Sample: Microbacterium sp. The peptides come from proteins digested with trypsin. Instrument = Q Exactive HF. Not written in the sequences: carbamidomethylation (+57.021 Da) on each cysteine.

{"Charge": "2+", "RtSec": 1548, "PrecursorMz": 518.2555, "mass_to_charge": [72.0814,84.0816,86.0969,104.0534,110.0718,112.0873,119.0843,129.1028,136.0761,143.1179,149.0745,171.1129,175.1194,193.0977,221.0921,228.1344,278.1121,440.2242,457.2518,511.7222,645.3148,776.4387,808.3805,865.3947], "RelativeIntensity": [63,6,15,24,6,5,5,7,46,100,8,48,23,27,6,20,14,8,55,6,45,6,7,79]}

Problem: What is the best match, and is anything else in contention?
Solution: AVGYGMPGQR
Probability: 99%
Other candidates: none in contention

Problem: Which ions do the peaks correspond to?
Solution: a2 143.1179; y8 865.3947; immonium V 72.0814; y4 457.2518; b2 171.1129; immonium Y 136.0761; y6 645.3148; int(GY-CO) 193.0977; immonium M 104.0534; y1 175.1194; b3 228.1344; int(GYG) 278.1121; y4-NH3 440.2242; y7 808.3805; int(GY) 221.0921; immonium R-NH3 112.0873